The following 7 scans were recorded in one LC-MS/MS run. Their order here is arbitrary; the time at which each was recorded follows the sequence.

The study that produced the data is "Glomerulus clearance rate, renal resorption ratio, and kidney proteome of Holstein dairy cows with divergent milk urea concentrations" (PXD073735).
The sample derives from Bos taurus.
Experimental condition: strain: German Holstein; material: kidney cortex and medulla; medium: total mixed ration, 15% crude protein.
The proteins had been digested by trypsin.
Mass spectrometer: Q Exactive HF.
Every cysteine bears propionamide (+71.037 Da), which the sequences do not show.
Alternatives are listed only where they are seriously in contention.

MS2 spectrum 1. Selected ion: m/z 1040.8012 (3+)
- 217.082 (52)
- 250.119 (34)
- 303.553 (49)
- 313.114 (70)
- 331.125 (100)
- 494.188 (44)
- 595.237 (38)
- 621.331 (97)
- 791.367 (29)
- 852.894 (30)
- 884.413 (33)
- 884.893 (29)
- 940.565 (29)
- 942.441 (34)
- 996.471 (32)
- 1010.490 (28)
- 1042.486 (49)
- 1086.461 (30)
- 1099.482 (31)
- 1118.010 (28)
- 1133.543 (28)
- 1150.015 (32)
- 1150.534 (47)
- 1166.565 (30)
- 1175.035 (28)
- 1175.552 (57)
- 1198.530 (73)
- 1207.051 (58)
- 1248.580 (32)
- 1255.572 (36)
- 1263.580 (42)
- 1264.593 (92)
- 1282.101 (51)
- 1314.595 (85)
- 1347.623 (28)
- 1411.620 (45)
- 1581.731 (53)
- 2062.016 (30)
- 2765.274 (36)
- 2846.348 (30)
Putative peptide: DTNYTLNTDSLDWGLYDHLM(+15.99)DFLADR (confidence 0.99)
Marked peaks:
- 217.082 (52) b2
- 250.119 (34) unknown
- 303.553 (49) unknown
- 313.114 (70) b3-H2O
- 331.125 (100) b3
- 494.188 (44) b4
- 595.237 (38) b5
- 621.331 (97) y5
- 791.367 (29) y13^2
- 852.894 (30) unknown
- 884.413 (33) y14^2
- 884.893 (29) unknown
- 940.565 (29) unknown
- 942.441 (34) unknown
- 996.471 (32) y8
- 1010.490 (28) unknown
- 1042.486 (49) unknown
- 1086.461 (30) unknown
- 1099.482 (31) y18^2
- 1118.010 (28) unknown
- 1133.543 (28) y9
- 1150.015 (32) y19^2
- 1150.534 (47) unknown
- 1166.565 (30) unknown
- 1175.035 (28) y20-CH4SO^2
- 1175.552 (57) unknown
- 1198.530 (73) y20-NH3^2
- 1207.051 (58) y20^2
- 1248.580 (32) y10
- 1255.572 (36) unknown
- 1263.580 (42) y21^2
- 1264.593 (92) unknown
- 1282.101 (51) unknown
- 1314.595 (85) unknown
- 1347.623 (28) y11-CH4SO
- 1411.620 (45) y11
- 1581.731 (53) y13
- 2062.016 (30) unknown
- 2765.274 (36) unknown
- 2846.348 (30) unknown
Eluted at 83.2 min

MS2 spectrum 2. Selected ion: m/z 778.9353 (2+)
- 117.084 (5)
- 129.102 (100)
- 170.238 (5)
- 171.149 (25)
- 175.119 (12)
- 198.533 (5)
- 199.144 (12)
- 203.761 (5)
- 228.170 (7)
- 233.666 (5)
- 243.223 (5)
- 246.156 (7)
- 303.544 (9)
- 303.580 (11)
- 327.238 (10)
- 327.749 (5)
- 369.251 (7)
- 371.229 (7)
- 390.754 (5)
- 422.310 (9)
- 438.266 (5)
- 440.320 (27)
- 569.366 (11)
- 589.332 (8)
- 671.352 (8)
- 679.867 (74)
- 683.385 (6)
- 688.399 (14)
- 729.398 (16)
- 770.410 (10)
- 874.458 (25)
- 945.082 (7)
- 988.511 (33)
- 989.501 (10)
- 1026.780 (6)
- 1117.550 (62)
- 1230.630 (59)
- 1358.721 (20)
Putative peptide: VVKLENGEVETIAR (confidence 0.99)
Marked peaks:
- 117.084 (5) unknown
- 129.102 (100) unknown
- 170.238 (5) unknown
- 171.149 (25) a2
- 175.119 (12) y1
- 198.533 (5) unknown
- 199.144 (12) b2
- 203.761 (5) unknown
- 228.170 (7) internal VK
- 233.666 (5) unknown
- 243.223 (5) unknown
- 246.156 (7) y2
- 303.544 (9) unknown
- 303.580 (11) unknown
- 327.238 (10) b3
- 327.749 (5) unknown
- 369.251 (7) unknown
- 371.229 (7) internal KLE
- 390.754 (5) unknown
- 422.310 (9) b4-H2O
- 438.266 (5) unknown
- 440.320 (27) b4
- 569.366 (11) b5
- 589.332 (8) y5
- 671.352 (8) y12-NH3^2
- 679.867 (74) y12^2
- 683.385 (6) unknown
- 688.399 (14) y6
- 729.398 (16) y13^2
- 770.410 (10) p-NH3^2
- 874.458 (25) y8
- 945.082 (7) unknown
- 988.511 (33) y9
- 989.501 (10) unknown
- 1026.780 (6) unknown
- 1117.550 (62) y10
- 1230.630 (59) y11
- 1358.721 (20) y12
Eluted at 35.3 min

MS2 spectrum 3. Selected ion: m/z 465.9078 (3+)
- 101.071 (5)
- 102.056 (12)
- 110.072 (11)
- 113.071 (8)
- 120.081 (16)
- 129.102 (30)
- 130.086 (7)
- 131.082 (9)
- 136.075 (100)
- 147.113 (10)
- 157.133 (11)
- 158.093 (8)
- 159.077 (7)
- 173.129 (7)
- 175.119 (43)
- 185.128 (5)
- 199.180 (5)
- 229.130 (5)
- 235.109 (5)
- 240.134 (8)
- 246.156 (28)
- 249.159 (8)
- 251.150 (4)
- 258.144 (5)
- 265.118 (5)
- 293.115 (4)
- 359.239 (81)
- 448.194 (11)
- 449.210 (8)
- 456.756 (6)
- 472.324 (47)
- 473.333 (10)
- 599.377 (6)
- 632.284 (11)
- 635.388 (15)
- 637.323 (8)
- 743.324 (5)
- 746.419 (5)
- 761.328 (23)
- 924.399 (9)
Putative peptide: GTEKTDEYLLAR (confidence 0.99)
Marked peaks:
- 101.071 (5) unknown
- 102.056 (12) imm E
- 110.072 (11) unknown
- 113.071 (8) unknown
- 120.081 (16) unknown
- 129.102 (30) unknown
- 130.086 (7) unknown
- 131.082 (9) a2
- 136.075 (100) imm Y
- 147.113 (10) unknown
- 157.133 (11) internal LA-CO
- 158.093 (8) y1-NH3
- 159.077 (7) b2
- 173.129 (7) unknown
- 175.119 (43) y1
- 185.128 (5) internal LA
- 199.180 (5) unknown
- 229.130 (5) y2-NH3
- 235.109 (5) unknown
- 240.134 (8) internal EK-H2O
- 246.156 (28) y2
- 249.159 (8) unknown
- 251.150 (4) unknown
- 258.144 (5) internal EK
- 265.118 (5) internal EY-CO
- 293.115 (4) internal EY
- 359.239 (81) y3
- 448.194 (11) unknown
- 449.210 (8) unknown
- 456.756 (6) unknown
- 472.324 (47) y4
- 473.333 (10) unknown
- 599.377 (6) unknown
- 632.284 (11) b6
- 635.388 (15) y5
- 637.323 (8) unknown
- 743.324 (5) b7-H2O
- 746.419 (5) y6-H2O
- 761.328 (23) b7
- 924.399 (9) b8
Eluted at 32.3 min

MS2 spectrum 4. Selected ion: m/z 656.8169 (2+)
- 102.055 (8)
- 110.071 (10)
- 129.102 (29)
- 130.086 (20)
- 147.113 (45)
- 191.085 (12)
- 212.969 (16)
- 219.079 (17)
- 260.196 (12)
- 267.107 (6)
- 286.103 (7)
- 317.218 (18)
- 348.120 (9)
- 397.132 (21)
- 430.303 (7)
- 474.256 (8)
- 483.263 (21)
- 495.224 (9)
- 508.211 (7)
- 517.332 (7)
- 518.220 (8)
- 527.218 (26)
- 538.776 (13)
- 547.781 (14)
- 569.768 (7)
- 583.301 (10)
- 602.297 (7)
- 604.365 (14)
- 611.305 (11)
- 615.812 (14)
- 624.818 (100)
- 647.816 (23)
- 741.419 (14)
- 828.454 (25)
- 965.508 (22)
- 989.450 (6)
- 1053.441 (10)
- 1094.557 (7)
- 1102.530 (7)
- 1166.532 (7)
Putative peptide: M(+15.99)AEHSHSSLGIK (confidence 0.99)
Marked peaks:
- 102.055 (8) imm E
- 110.071 (10) imm H
- 129.102 (29) y1-H2O
- 130.086 (20) y1-NH3
- 147.113 (45) y1
- 191.085 (12) a2
- 212.969 (16) unknown
- 219.079 (17) b2
- 260.196 (12) y2
- 267.107 (6) internal EH
- 286.103 (7) unknown
- 317.218 (18) y3
- 348.120 (9) b3
- 397.132 (21) unknown
- 430.303 (7) y4
- 474.256 (8) y9-H2O^2
- 483.263 (21) y9^2
- 495.224 (9) unknown
- 508.211 (7) b5-CH4SO
- 517.332 (7) y5
- 518.220 (8) b10-H2O^2
- 527.218 (26) b10^2
- 538.776 (13) y10-H2O^2
- 547.781 (14) y10^2
- 569.768 (7) unknown
- 583.301 (10) y11^2
- 602.297 (7) unknown
- 604.365 (14) y6
- 611.305 (11) unknown
- 615.812 (14) unknown
- 624.818 (100) p-CH4SO^2
- 647.816 (23) p-H2O^2
- 741.419 (14) y7
- 828.454 (25) y8
- 965.508 (22) y9
- 989.450 (6) unknown
- 1053.441 (10) b10
- 1094.557 (7) y10
- 1102.530 (7) b11-CH4SO
- 1166.532 (7) b11
Eluted at 9.7 min

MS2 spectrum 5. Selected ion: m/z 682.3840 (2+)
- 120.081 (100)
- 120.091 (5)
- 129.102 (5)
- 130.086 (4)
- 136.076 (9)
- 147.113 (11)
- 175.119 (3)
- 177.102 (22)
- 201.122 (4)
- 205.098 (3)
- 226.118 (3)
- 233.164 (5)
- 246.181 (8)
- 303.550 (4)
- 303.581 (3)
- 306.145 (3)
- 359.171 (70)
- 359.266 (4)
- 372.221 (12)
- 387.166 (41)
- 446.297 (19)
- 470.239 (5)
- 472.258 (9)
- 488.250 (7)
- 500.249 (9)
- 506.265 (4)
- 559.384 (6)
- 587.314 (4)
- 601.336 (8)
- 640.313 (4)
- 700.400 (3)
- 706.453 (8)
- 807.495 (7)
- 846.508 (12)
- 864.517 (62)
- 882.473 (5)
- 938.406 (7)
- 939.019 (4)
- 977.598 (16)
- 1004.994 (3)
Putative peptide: (-17.03)-QAGFIGTFISIVK (confidence 0.99)
Marked peaks:
- 120.081 (100) imm F
- 120.091 (5) unknown
- 129.102 (5) y1-H2O
- 130.086 (4) y1-NH3
- 136.076 (9) unknown
- 147.113 (11) y1
- 175.119 (3) unknown
- 177.102 (22) internal GF-CO
- 201.122 (4) internal IS
- 205.098 (3) internal GF
- 226.118 (3) unknown
- 233.164 (5) unknown
- 246.181 (8) y2
- 303.550 (4) unknown
- 303.581 (3) unknown
- 306.145 (3) internal GTF
- 359.171 (70) a4
- 359.266 (4) y3
- 372.221 (12) unknown
- 387.166 (41) b4
- 446.297 (19) y4
- 470.239 (5) unknown
- 472.258 (9) a5
- 488.250 (7) unknown
- 500.249 (9) b5
- 506.265 (4) unknown
- 559.384 (6) y5
- 587.314 (4) unknown
- 601.336 (8) unknown
- 640.313 (4) b7-H2O
- 700.400 (3) unknown
- 706.453 (8) y6
- 807.495 (7) y7
- 846.508 (12) y8-H2O
- 864.517 (62) y8
- 882.473 (5) unknown
- 938.406 (7) unknown
- 939.019 (4) unknown
- 977.598 (16) y9
- 1004.994 (3) unknown
Eluted at 84.3 min

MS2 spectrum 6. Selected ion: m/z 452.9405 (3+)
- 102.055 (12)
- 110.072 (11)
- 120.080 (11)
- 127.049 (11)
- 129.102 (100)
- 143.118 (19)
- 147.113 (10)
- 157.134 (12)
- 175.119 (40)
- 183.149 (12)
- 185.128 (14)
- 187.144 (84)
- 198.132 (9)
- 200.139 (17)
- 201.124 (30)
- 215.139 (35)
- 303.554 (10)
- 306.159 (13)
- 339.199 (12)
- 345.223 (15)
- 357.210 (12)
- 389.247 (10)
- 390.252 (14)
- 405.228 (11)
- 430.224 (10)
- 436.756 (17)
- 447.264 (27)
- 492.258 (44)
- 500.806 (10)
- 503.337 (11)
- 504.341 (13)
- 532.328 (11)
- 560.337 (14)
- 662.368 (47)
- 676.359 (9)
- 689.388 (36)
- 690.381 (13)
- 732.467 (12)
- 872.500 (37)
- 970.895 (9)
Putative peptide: KEVKPLGLSVMR (confidence 0.99)
Marked peaks:
- 102.055 (12) imm E
- 110.072 (11) unknown
- 120.080 (11) unknown
- 127.049 (11) unknown
- 129.102 (100) unknown
- 143.118 (19) unknown
- 147.113 (10) unknown
- 157.134 (12) unknown
- 175.119 (40) y1
- 183.149 (12) unknown
- 185.128 (14) unknown
- 187.144 (84) unknown
- 198.132 (9) unknown
- 200.139 (17) unknown
- 201.124 (30) unknown
- 215.139 (35) unknown
- 303.554 (10) unknown
- 306.159 (13) y2
- 339.199 (12) b3-H2O
- 345.223 (15) unknown
- 357.210 (12) b3
- 389.247 (10) unknown
- 390.252 (14) unknown
- 405.228 (11) y3
- 430.224 (10) unknown
- 436.756 (17) y8^2
- 447.264 (27) p-NH3^3
- 492.258 (44) y4
- 500.806 (10) y9^2
- 503.337 (11) unknown
- 504.341 (13) unknown
- 532.328 (11) unknown
- 560.337 (14) unknown
- 662.368 (47) y6
- 676.359 (9) unknown
- 689.388 (36) unknown
- 690.381 (13) unknown
- 732.467 (12) unknown
- 872.500 (37) y8
- 970.895 (9) unknown
Eluted at 33.7 min

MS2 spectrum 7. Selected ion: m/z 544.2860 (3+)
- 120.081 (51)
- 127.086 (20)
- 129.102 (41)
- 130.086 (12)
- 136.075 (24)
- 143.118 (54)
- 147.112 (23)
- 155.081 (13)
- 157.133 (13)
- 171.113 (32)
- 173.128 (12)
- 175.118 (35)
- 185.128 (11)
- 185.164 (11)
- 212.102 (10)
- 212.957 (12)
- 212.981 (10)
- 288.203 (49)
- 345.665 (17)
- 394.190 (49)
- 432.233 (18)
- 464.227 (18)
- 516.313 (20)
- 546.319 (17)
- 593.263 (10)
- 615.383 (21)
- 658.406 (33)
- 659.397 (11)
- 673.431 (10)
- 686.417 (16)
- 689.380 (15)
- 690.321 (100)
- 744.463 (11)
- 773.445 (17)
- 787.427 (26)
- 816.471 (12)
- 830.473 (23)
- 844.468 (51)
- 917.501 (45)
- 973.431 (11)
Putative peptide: RFQLLEGPPETMGR (confidence 0.99)
Marked peaks:
- 120.081 (51) imm F
- 127.086 (20) unknown
- 129.102 (41) unknown
- 130.086 (12) unknown
- 136.075 (24) unknown
- 143.118 (54) unknown
- 147.112 (23) unknown
- 155.081 (13) unknown
- 157.133 (13) unknown
- 171.113 (32) unknown
- 173.128 (12) unknown
- 175.118 (35) y1
- 185.128 (11) unknown
- 185.164 (11) unknown
- 212.102 (10) unknown
- 212.957 (12) unknown
- 212.981 (10) unknown
- 288.203 (49) unknown
- 345.665 (17) y6^2
- 394.190 (49) y7^2
- 432.233 (18) b3
- 464.227 (18) y4
- 516.313 (20) unknown
- 546.319 (17) unknown
- 593.263 (10) y5
- 615.383 (21) unknown
- 658.406 (33) b5
- 659.397 (11) unknown
- 673.431 (10) unknown
- 686.417 (16) unknown
- 689.380 (15) unknown
- 690.321 (100) y6
- 744.463 (11) unknown
- 773.445 (17) unknown
- 787.427 (26) unknown
- 816.471 (12) a7
- 830.473 (23) unknown
- 844.468 (51) b7
- 917.501 (45) unknown
- 973.431 (11) y9
Probably co-isolated: GLSGSAVLDLR [z=2] - b2 at 171.11; y2 at 288.20; y4 at 516.31; y5 at 615.38; y6 at 686.42; y7 at 773.45; y8 at 830.47; y9 at 917.50
Eluted at 50.1 min